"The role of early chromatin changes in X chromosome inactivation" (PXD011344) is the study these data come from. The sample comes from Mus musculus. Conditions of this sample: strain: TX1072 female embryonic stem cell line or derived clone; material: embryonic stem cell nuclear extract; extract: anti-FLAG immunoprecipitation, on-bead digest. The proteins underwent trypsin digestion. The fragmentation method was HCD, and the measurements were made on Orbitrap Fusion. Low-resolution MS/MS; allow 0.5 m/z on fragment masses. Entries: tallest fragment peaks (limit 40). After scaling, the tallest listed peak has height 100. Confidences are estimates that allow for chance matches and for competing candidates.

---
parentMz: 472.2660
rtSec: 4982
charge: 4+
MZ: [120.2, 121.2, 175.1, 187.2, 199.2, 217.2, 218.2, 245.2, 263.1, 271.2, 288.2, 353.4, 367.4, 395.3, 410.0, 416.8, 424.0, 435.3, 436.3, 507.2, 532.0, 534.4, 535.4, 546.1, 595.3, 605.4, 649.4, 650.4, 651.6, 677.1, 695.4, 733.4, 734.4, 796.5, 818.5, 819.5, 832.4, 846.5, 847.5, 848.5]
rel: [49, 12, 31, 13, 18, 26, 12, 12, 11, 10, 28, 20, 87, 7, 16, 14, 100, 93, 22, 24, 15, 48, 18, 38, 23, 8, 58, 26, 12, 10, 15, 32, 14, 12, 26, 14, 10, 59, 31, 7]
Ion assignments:
y1 +R: 175.1
y2 +L: 288.2
y3 +F: 435.3
y4 +V: 534.4
y5 +D: 649.4
y6 +F: 796.5
b3 +THR: 395.3
b5 +PI: 605.4
b6 +Q: 733.4
b6++: 367.4
b7 +I: 846.5
b7++: 424.0
b9++ +PF: 546.1
b11++ +FD: 677.1
y2-NH3: 271.2
y3 M+1: 436.3
y4 M+1: 535.4
y5 M+1: 650.4
b6 M+1: 734.4
b7 M+1: 847.5
Candidates, best first: {"THRPIQIPFFDVFLR": "near certain, 99%"}
Mods: none | Formula: C91H136N24O20 | Theoretical neutral mass: 1885.0363 Da | Precursor error: -0.7 ppm | Intensity explained: 68% | Backbone bonds with an ion: 10 of 14 | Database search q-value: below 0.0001 | Organism: Mus musculus | Observed mass: 1885.035 Da | Order not shown by the fragments: T1-R3, P4-I5, P8-F9